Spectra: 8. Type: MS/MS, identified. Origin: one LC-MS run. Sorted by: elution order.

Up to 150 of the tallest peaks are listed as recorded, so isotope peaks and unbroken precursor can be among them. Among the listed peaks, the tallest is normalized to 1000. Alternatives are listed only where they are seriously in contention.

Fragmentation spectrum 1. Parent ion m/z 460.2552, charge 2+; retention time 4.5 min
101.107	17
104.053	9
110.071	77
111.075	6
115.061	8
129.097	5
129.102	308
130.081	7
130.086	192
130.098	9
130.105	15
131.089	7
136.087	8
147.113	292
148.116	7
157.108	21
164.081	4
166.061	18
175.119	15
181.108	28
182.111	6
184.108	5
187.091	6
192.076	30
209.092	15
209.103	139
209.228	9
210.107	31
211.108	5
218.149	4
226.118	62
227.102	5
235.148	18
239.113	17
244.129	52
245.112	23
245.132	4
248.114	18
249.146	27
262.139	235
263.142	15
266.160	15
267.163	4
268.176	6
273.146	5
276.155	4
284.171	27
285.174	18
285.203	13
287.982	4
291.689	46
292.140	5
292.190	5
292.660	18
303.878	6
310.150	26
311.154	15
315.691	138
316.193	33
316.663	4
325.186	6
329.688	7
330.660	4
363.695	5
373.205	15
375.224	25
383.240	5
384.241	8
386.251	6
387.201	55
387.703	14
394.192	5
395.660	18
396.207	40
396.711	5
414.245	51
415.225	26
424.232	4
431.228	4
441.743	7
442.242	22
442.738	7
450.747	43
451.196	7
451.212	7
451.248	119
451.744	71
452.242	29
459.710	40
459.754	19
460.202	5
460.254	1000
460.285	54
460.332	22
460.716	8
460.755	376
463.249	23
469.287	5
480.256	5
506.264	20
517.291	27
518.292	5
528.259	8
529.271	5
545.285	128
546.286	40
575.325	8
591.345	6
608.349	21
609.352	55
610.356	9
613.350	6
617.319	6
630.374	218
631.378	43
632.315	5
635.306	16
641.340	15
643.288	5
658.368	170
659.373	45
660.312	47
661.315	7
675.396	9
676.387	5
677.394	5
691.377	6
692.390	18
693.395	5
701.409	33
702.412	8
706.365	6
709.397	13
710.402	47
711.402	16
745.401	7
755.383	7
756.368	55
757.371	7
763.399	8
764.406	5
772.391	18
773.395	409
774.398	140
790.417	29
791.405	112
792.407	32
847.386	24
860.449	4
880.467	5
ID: RKEMIDK
Probability correct: 99%
Chemical formula: C38H70N12O12S | Calculated mass: 918.4957 Da | Error: +0.2 ppm | Species: Homo sapiens | Residues whose order the peaks leave open: none
Interpreted peaks: y1 (147.113), y2 (262.139), y3 (375.224), y4 (506.264), y5 (635.306), y6 (763.399), b2 (285.203), b3 (414.245), b4 (545.285), b4++ (273.146), b5 (658.368), b5++ (329.688), b6 (773.395), b6++ (387.201), y1-H2O (129.102), y1-NH3 (130.086), y2-H2O (244.129), y2-NH3 (245.112), b2-NH3 (268.176), b4-NH3 (528.259), b5-NH3 (641.340), b6-H2O (755.383), b6-NH3 (756.368), a3 (386.251), a4 (517.291), a5 (630.374), a6 (745.401), parent-H2O++ (451.248), parent-NH3++ (451.744), parent++ (460.254), int MI (245.132), imm K (101.107), imm M (104.053), y1-NH3 isotope (131.089), y1 isotope (148.116), y2 isotope (263.142), b6++ isotope (387.703), parent-NH3++ isotope (452.242), a4 isotope (518.292), b4 isotope (546.286), a5 isotope (631.378), b5 isotope (659.373), b6-NH3 isotope (757.371), y6 isotope (764.406), b6 isotope (774.398)

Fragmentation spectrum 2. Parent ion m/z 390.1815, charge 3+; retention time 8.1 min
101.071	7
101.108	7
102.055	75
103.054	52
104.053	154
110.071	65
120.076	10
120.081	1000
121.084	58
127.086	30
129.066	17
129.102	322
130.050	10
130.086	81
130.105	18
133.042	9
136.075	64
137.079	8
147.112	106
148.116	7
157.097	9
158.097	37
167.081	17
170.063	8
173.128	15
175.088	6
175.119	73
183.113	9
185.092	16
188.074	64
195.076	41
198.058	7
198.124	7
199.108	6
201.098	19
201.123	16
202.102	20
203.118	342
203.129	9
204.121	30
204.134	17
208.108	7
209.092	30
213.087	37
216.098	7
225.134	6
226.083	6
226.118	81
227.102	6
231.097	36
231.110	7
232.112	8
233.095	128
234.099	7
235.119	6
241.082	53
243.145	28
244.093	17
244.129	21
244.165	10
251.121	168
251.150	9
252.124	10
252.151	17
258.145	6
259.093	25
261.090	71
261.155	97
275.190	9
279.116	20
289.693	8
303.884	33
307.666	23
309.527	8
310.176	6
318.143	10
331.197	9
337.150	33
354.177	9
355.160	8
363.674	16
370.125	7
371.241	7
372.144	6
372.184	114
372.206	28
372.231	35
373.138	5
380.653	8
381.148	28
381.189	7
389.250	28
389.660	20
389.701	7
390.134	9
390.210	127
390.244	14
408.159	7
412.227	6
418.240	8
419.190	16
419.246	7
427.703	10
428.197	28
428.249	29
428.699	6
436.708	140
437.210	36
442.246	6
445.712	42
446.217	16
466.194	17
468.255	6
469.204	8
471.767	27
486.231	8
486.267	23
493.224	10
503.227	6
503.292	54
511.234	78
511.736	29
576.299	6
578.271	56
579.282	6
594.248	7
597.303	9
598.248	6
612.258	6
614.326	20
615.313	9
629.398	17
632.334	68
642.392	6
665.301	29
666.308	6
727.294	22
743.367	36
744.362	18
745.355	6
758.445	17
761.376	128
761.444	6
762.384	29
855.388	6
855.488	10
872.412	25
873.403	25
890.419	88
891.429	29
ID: FMEEENKNK
Probability correct: 99%
Chemical formula: C49H77N13O18S | Calculated mass: 1167.5230 Da | Error: -0.3 ppm | Species: Homo sapiens | Residues whose order the peaks leave open: N6-K7
Interpreted peaks: y1 (147.112), y2 (261.155), y4 (503.292), y4++ (252.151), y5 (632.334), y6 (761.376), y6++ (381.189), y7 (890.419), y7++ (445.712), y8++ (511.234), b2 (279.116), b3 (408.159), y1-H2O (129.102), y1-NH3 (130.086), y2-H2O (243.145), y2-NH3 (244.129), y3-H2O (371.241), y4-NH3 (486.267), y5-H2O (614.326), y5-NH3 (615.313), y5-H2O++ (307.666), y6-H2O (743.367), y6-H2O++ (372.184), y7-H2O (872.412), y7-H2O++ (436.708), a2 (251.121), int EN-CO (216.098), int EN-H2O (226.083), int EE-CO (231.097), int ME-CO (233.095), int EE-H2O (241.082), int EN (244.093), int EE (259.093), int ME (261.090), int EEN (373.138), int MEE (390.134), int ENKN (486.231), imm K (101.108), imm E (102.055), imm M (104.053), imm F (120.081), imm F isotope (121.084), y1-H2O isotope (130.105), y1 isotope (148.116), int ME-CO isotope (234.099), a2 isotope (252.124), y7-H2O++ isotope (437.210), y7++ isotope (446.217), y8++ isotope (511.736), y6 isotope (762.384), y7 isotope (891.429)

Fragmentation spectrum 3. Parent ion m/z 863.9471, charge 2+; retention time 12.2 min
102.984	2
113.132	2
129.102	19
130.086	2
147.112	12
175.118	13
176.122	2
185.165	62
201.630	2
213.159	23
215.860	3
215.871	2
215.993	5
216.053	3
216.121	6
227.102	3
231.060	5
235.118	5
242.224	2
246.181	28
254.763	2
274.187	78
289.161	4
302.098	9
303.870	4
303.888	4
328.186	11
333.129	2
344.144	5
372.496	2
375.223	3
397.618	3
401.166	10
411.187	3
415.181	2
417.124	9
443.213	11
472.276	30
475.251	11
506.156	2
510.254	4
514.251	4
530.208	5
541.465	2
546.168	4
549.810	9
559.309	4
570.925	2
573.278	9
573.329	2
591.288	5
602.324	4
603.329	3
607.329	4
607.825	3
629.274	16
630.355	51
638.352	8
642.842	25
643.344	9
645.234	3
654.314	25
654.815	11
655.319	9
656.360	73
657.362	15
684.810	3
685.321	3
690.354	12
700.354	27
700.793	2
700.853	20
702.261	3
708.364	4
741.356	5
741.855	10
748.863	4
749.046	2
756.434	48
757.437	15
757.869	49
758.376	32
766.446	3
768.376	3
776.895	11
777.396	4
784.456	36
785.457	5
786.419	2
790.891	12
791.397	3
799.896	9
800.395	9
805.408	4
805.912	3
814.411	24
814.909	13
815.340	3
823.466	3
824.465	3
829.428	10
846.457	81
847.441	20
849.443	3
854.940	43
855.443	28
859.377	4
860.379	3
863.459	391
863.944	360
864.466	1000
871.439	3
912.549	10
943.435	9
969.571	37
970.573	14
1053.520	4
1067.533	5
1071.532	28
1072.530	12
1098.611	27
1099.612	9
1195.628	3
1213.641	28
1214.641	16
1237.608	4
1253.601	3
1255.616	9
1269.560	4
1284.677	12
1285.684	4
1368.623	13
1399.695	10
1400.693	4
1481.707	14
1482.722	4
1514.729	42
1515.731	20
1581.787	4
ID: VIDDADEGKKPSPEVK
Probability correct: 99%
Chemical formula: C74H123N19O28 | Calculated mass: 1725.8785 Da | Error: +0.7 ppm | Species: Homo sapiens | Residues whose order the peaks leave open: none
Interpreted peaks: y1 (147.112), y2 (246.181), y3 (375.223), y4 (472.276), y5 (559.309), y6 (656.360), y7 (784.456), y8 (912.549), y9 (969.571), y10 (1098.611), y10++ (549.810), y11 (1213.641), y11++ (607.329), y12 (1284.677), y12++ (642.842), y13 (1399.695), y13++ (700.354), y14 (1514.729), y14++ (757.869), y15++ (814.411), b2 (213.159), b3 (328.186), b4 (443.213), b5 (514.251), b6 (629.274), b8 (815.340), b9 (943.435), b10 (1071.532), b12 (1255.616), b14 (1481.707), b14++ (741.356), b15++ (790.891), y1-H2O (129.102), y1-NH3 (130.086), y6-H2O (638.352), y7-H2O (766.446), y11-H2O (1195.628), y14-H2O++ (748.863), y15-H2O++ (805.408), b10-H2O (1053.520), b12-H2O (1237.608), a2 (185.165), parent-H2O++ (854.940), parent++ (863.944), int PE (227.102), int DD (231.060), int DDA (302.098), int IDD (344.144), int PSPE (411.187), int IDDA (415.181), int DDAD (417.124), int PSPEV (510.254), y11++ isotope (607.825), y12++ isotope (643.344), y6 isotope (657.362), y13++ isotope (700.853), y14++ isotope (758.376), y7 isotope (785.457), b15++ isotope (791.397), y15-H2O++ isotope (805.912), y15++ isotope (814.909), parent-H2O++ isotope (855.443), y9 isotope (970.573), b10 isotope (1072.530), y10 isotope (1099.612), y11 isotope (1214.641), y12 isotope (1285.684), y13 isotope (1400.693), b14 isotope (1482.722), y14 isotope (1515.731)

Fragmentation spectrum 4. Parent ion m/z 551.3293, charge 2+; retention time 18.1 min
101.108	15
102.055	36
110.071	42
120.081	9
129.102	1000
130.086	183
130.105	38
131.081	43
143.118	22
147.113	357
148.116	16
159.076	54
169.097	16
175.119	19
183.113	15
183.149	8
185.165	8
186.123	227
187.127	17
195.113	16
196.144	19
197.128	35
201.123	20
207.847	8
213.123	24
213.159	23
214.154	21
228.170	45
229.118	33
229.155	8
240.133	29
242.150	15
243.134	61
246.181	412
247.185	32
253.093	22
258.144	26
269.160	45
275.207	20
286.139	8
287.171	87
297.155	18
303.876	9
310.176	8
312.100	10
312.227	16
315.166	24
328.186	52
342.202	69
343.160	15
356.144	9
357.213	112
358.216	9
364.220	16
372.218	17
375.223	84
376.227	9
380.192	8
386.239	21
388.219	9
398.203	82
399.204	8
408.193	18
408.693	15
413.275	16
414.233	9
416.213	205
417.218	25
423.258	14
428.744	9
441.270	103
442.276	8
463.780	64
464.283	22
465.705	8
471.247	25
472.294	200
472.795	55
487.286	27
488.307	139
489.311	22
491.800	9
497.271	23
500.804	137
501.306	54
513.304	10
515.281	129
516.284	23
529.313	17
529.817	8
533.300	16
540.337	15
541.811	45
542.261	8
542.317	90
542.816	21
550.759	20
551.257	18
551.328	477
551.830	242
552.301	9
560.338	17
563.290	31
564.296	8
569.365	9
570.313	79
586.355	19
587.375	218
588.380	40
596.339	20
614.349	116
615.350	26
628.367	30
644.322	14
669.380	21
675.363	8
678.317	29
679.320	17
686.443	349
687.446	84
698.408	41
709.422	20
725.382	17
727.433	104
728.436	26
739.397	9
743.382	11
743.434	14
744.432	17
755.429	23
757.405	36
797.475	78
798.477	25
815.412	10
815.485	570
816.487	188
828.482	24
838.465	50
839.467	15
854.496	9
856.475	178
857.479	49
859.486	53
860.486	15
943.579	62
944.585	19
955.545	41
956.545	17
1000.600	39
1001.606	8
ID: TGKEVVLEVK
Probability correct: 99%
Chemical formula: C49H88N12O16 | Calculated mass: 1100.6441 Da | Error: -0.1 ppm | Species: Homo sapiens | Residues whose order the peaks leave open: none
Interpreted peaks: y1 (147.113), y2 (246.181), y3 (375.223), y4 (488.307), y5 (587.375), y6 (686.443), y7 (815.485), y8 (943.579), y8++ (472.294), y9 (1000.600), y9++ (500.804), b2 (159.076), b3 (287.171), b4 (416.213), b5 (515.281), b5++ (258.144), b6 (614.349), b7 (727.433), b7++ (364.220), b8 (856.475), b8++ (428.744), b9 (955.545), y1-H2O (129.102), y1-NH3 (130.086), y2-H2O (228.170), y2-NH3 (229.155), y3-H2O (357.213), y5-H2O (569.365), y7-H2O (797.475), y8-NH3++ (463.780), y9-H2O++ (491.800), b3-H2O (269.160), b4-H2O (398.203), b5-H2O (497.271), b6-H2O (596.339), b7-H2O (709.422), b8-H2O (838.465), a2 (131.081), a4 (388.219), a5 (487.286), a6 (586.355), a8 (828.482), parent-H2O++ (542.317), parent++ (551.328), int VL-CO (185.165), int GK (186.123), int EV-CO (201.123), int VL (213.159), int EV (229.118), int LE (243.134), int GKE-H2O (297.155), int EVV-H2O (310.176), int VVL (312.227), int GKE (315.166), int EVV (328.186), int VLE (342.202), int GKEV (414.233), int EVVL (441.270), imm K (101.108), imm E (102.055), y1-H2O isotope (130.105), y1 isotope (148.116), int GK isotope (187.127), y2 isotope (247.185), y3-H2O isotope (358.216), y3 isotope (376.227), b4-H2O isotope (399.204), b4 isotope (417.218), int EVVL isotope (442.276), y8-NH3++ isotope (464.283), y8++ isotope (472.795), y4 isotope (489.311), y9++ isotope (501.306), b5 isotope (516.284), parent-H2O++ isotope (542.816), parent++ isotope (551.830), y5 isotope (588.380), b6 isotope (615.350), y6 isotope (687.446), b7 isotope (728.436), y7-H2O isotope (798.477), y7 isotope (816.487), b8-H2O isotope (839.467), b8 isotope (857.479), y8 isotope (944.585), b9 isotope (956.545), y9 isotope (1001.606)

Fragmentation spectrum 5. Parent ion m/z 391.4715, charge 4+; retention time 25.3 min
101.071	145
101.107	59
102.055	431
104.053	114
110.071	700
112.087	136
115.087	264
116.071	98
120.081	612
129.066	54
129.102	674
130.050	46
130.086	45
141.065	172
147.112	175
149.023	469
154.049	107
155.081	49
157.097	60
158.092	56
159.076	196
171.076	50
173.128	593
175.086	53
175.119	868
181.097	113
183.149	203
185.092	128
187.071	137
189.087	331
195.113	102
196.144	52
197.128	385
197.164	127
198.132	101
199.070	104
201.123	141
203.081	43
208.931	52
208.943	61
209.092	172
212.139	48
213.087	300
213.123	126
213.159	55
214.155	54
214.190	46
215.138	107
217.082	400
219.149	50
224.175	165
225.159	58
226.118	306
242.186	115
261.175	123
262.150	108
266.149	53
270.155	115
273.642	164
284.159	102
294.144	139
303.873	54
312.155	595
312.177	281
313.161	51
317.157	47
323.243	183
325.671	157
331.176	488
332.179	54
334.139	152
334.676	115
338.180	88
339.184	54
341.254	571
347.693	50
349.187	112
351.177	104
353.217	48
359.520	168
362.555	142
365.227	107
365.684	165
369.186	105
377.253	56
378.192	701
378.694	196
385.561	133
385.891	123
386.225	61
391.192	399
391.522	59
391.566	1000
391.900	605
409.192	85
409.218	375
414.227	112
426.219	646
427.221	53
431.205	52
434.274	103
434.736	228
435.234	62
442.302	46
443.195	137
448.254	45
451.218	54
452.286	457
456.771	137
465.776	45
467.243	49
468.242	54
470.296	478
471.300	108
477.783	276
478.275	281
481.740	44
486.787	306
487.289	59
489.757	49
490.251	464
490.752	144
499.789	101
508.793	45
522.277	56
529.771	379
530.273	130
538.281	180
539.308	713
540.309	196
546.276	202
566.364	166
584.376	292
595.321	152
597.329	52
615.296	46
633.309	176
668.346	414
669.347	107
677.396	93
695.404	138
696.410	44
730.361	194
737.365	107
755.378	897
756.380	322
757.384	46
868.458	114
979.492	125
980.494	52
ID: KLVEPQISELNHR
Probability correct: 99%
Chemical formula: C68H115N21O21 | Calculated mass: 1561.8576 Da | Error: -0.5 ppm | Species: Homo sapiens | Residues whose order the peaks leave open: K1-L2, P5-Q6
Interpreted peaks: y1 (175.119), y2 (312.177), y3 (426.219), y4 (539.308), y4++ (270.155), y5 (668.346), y5++ (334.676), y6 (755.378), y6++ (378.192), y7 (868.458), y7++ (434.736), y11++++ (331.176), b2 (242.186), b3 (341.254), b4 (470.296), b6 (695.404), y1-NH3 (158.092), y3-NH3 (409.192), y4-NH3 (522.277), y5-H2O++ (325.671), y6-H2O (737.365), y6-H2O++ (369.186), y8-NH3 (979.492), y8-H2O++ (489.757), y8-NH3++ (490.251), y9-H2O++ (538.281), b2-H2O (224.175), b2-NH3 (225.159), b3-H2O (323.243), b4-H2O (452.286), b6-H2O (677.396), a1 (101.107), a2 (214.190), a4 (442.302), int IS-CO (173.128), int SE-CO (189.087), int SE-H2O (199.070), int IS (201.123), int LV (213.159), int SE (217.082), int PQ (226.118), int EPQI (468.242), imm Q (101.071), imm E (102.055), imm H (110.071), imm R-NH3 (112.087), y6++ isotope (378.694), y3 isotope (427.221), y7++ isotope (435.234), b4 isotope (471.300), y8-NH3++ isotope (490.752), y4 isotope (540.309), y5 isotope (669.347), b6 isotope (696.410), y6 isotope (756.380), y6 2nd isotope (757.384), y8-NH3 isotope (980.494)

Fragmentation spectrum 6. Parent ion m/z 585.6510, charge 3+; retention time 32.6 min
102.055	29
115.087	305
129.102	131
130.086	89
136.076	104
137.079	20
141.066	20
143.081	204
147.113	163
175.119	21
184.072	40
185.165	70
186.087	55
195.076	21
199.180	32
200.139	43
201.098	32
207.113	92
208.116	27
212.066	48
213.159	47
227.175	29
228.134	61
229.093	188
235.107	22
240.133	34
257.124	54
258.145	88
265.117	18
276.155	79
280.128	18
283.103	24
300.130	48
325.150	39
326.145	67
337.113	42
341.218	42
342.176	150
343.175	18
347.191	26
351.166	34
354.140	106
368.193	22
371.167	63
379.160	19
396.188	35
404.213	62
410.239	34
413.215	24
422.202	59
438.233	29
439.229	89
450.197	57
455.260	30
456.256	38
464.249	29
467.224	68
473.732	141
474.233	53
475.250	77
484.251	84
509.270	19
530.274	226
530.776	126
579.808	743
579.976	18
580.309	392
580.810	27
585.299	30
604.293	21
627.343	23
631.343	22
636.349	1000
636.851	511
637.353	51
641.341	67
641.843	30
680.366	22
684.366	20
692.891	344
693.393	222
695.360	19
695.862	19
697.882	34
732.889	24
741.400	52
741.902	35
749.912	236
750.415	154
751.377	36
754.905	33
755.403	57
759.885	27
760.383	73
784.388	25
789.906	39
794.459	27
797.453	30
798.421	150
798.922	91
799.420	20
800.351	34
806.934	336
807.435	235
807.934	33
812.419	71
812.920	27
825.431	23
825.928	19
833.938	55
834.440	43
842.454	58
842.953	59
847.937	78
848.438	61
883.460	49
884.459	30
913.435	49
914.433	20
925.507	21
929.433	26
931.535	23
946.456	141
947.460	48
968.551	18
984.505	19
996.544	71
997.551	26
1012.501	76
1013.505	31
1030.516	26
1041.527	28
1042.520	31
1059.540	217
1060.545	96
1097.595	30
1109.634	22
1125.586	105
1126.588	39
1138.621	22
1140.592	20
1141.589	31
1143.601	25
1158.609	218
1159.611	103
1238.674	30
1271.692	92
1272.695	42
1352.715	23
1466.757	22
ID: AANNLIVLGREEAGAEK
Probability correct: 99%
Chemical formula: C74H127N23O26 | Calculated mass: 1753.9323 Da | Error: -0.6 ppm | Species: Homo sapiens | Residues whose order the peaks leave open: G9-E11
Interpreted peaks: y1 (147.113), y2 (276.155), y3 (347.191), y4 (404.213), y5 (475.250), y6 (604.293), y9 (946.456), y9++ (473.732), y10 (1059.540), y10++ (530.274), y11 (1158.609), y11++ (579.808), y12 (1271.692), y12++ (636.349), y13++ (692.891), y14++ (749.912), y15++ (806.934), y16++ (842.454), b2 (143.081), b3 (257.124), b4 (371.167), b5 (484.251), y1-H2O (129.102), y1-NH3 (130.086), y2-H2O (258.145), y9-NH3 (929.433), y10-H2O (1041.527), y10-NH3 (1042.520), y11-H2O (1140.592), y11-NH3 (1141.589), y12-H2O++ (627.343), y14-NH3++ (741.400), y15-NH3++ (798.421), y16-NH3++ (833.938), b4-NH3 (354.140), b5-NH3 (467.224), a2 (115.087), a5 (456.256), parent-NH3+++ (579.976), int IV-CO (185.165), int AN (186.087), int LI-CO (199.180), int NL-CO (200.139), int NN-CO (201.098), int IV (213.159), int LI (227.175), int NL (228.134), int NN (229.093), int ANN (300.130), int NLI (341.218), int NNL (342.176), int ANNL (413.215), int NNLI (455.260), imm E (102.055), y9++ isotope (474.233), y10++ isotope (530.776), y11++ isotope (580.309), y11++ 2nd isotope (580.810), y12++ isotope (636.851), y12++ 2nd isotope (637.353), y13++ isotope (693.393), y14-NH3++ isotope (741.902), y14++ isotope (750.415), y15-NH3++ isotope (798.922), y15-NH3++ 2nd isotope (799.420), y15++ isotope (807.435), y15++ 2nd isotope (807.934), y16-NH3++ isotope (834.440), y16++ isotope (842.953), y9 isotope (947.460), y10 isotope (1060.545), y11 isotope (1159.611), y12 isotope (1272.695)

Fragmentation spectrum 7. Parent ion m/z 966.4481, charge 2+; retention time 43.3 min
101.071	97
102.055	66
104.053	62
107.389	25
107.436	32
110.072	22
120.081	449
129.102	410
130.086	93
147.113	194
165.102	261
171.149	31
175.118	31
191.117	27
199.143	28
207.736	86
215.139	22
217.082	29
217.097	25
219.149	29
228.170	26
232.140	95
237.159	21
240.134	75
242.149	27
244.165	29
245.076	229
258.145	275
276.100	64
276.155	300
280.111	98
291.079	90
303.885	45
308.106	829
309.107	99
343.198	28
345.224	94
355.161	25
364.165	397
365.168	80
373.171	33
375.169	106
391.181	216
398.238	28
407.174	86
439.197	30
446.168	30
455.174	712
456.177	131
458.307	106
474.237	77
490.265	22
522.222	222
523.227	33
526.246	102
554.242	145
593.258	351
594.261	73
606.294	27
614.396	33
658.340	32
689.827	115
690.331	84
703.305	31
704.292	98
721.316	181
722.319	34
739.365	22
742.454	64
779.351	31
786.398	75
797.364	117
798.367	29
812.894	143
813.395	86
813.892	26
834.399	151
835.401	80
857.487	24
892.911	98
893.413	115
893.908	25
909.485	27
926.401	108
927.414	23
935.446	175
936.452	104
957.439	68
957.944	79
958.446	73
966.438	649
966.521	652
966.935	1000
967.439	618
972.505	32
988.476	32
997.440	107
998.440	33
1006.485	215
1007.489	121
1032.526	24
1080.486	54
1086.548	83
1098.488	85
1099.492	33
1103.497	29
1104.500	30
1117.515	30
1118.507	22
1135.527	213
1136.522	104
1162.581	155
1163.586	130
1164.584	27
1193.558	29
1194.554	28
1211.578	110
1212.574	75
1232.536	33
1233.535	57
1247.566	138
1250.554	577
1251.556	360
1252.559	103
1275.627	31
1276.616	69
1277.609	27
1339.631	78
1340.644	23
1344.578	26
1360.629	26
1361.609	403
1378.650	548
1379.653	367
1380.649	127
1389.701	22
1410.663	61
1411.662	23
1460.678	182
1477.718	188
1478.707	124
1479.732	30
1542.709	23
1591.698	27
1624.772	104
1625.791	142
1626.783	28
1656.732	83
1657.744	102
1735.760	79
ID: FC(cam)FVKDEATLQAMDEK
Probability correct: 99%
Chemical formula: C84H130N20O28S2 | Calculated mass: 1930.8805 Da | Error: +0.6 ppm | Species: Homo sapiens | Residues whose order the peaks leave open: none
Interpreted peaks: y1 (147.113), y2 (276.155), y3 (391.181), y4 (522.222), y5 (593.258), y6 (721.316), y7 (834.399), y8 (935.446), y9 (1006.485), y10 (1135.527), y11 (1250.554), y12 (1378.650), y12++ (689.827), y13 (1477.718), y13++ (739.365), y14 (1624.772), y14++ (812.894), y15++ (892.911), b2 (308.106), b3 (455.174), b4 (554.242), b6 (797.364), b7 (926.401), b8 (997.440), b9 (1098.488), b10 (1211.578), b10++ (606.294), b11 (1339.631), b12 (1410.663), b14 (1656.732), y1-H2O (129.102), y1-NH3 (130.086), y2-H2O (258.145), y3-H2O (373.171), y6-H2O (703.305), y6-NH3 (704.292), y9-H2O (988.476), y10-H2O (1117.515), y11-H2O (1232.536), y11-NH3 (1233.535), y12-H2O (1360.629), y12-NH3 (1361.609), y13-NH3 (1460.678), b6-H2O (779.351), b9-H2O (1080.486), b10-H2O (1193.558), a2 (280.111), a4 (526.246), parent-H2O++ (957.439), parent++ (966.438), int TL (215.139), int DE-CO (217.082), int VK (228.170), int LQ (242.149), int DE (245.076), int VKD (343.198), int C(cam)FV (407.174), int QAMD (446.168), int FVKD (490.265), imm Q (101.071), imm E (102.055), imm M (104.053), imm F (120.081), b2 isotope (309.107), b3 isotope (456.177), y4 isotope (523.227), y5 isotope (594.261), y12++ isotope (690.331), y6 isotope (722.319), b6 isotope (798.367), y14++ isotope (813.395), y14++ 2nd isotope (813.892), y7 isotope (835.401), y15++ isotope (893.413), y15++ 2nd isotope (893.908), y8 isotope (936.452), parent-H2O++ isotope (957.944), parent-H2O++ 2nd isotope (958.446), parent++ isotope (966.935), parent++ 2nd isotope (967.439), b8 isotope (998.440), y9 isotope (1007.489), b9 isotope (1099.492), y10 isotope (1136.522), b10-H2O isotope (1194.554), b10 isotope (1212.574), y11 isotope (1251.556), y11 2nd isotope (1252.559), b11 isotope (1340.644), y12 isotope (1379.653), y12 2nd isotope (1380.649), b12 isotope (1411.662), b14 isotope (1657.744)

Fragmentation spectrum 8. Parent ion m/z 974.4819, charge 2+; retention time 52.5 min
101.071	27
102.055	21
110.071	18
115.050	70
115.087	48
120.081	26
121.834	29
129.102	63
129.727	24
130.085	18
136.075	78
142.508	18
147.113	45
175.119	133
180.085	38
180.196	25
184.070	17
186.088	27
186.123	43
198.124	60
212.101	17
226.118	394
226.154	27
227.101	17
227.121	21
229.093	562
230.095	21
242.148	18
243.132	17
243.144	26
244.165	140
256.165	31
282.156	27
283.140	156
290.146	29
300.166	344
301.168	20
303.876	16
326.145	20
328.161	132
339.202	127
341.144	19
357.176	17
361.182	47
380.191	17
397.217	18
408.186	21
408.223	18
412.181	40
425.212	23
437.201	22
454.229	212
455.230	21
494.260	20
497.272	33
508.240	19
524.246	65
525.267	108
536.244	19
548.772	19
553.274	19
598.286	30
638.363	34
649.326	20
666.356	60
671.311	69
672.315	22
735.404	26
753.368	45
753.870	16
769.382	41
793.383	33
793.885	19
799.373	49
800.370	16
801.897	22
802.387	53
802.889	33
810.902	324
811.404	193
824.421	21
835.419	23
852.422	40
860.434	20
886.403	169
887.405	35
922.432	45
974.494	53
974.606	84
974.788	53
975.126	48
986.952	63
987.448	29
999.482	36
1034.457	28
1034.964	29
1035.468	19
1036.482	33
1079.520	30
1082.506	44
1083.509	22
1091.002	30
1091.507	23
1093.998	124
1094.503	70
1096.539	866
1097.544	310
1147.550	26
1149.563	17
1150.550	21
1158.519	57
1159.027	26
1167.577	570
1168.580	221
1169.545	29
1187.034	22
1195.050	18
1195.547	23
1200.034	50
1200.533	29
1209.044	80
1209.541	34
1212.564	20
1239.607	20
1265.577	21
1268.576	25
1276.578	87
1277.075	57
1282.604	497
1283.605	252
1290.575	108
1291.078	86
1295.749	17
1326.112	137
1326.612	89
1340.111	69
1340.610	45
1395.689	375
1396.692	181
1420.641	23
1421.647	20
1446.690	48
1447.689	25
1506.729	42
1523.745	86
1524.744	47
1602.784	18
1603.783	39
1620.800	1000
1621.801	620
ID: GGNVPQLDAPISQFYADR
Probability correct: 99%
Chemical formula: C86H130N24O28 | Calculated mass: 1946.9486 Da | Error: +0.3 ppm | Species: Homo sapiens | Residues whose order the peaks leave open: none
Interpreted peaks: y1 (175.119), y2 (290.146), y3 (361.182), y4 (524.246), y5 (671.311), y6 (799.373), y7 (886.403), y8 (999.482), y9 (1096.539), y9++ (548.772), y10 (1167.577), y11 (1282.604), y12 (1395.689), y13 (1523.745), y14 (1620.800), y14++ (810.902), y15++ (860.434), b2 (115.050), b3 (229.093), b4 (328.161), b5 (425.212), b6 (553.274), b7 (666.356), b9 (852.422), y9-NH3 (1079.520), y10-H2O (1149.563), y10-NH3 (1150.550), y11-NH3 (1265.577), y13-NH3 (1506.729), y13-H2O++ (753.368), y14-H2O (1602.784), y14-NH3 (1603.783), y14-H2O++ (801.897), y14-NH3++ (802.387), b5-NH3 (408.186), b6-NH3 (536.244), b7-NH3 (649.326), a4 (300.166), a5 (397.217), a7 (638.363), a9 (824.421), int PQ-CO (198.124), int PQ (226.118), int QL (242.148), int PQL (339.202), int QLD (357.176), int PQLD (454.229), int PQLDA (525.267), imm Q (101.071), imm F (120.081), imm Y (136.075), int PQ isotope (227.121), b3 isotope (230.095), a4 isotope (301.168), int PQLD isotope (455.230), y5 isotope (672.315), y13-H2O++ isotope (753.870), y6 isotope (800.370), y14-NH3++ isotope (802.889), y14++ isotope (811.404), y7 isotope (887.405), y9 isotope (1097.544), y10 isotope (1168.580), y11 isotope (1283.605), y12 isotope (1396.692), y13 isotope (1524.744), y14 isotope (1621.801)

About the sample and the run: Sample organism: Homo sapiens. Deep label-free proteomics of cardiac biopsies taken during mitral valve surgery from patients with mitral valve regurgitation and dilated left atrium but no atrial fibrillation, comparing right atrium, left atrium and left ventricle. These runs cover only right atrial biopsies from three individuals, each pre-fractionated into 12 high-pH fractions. Enzyme: trypsin. The instrument was Q Exactive, and the fragmentation method was HCD.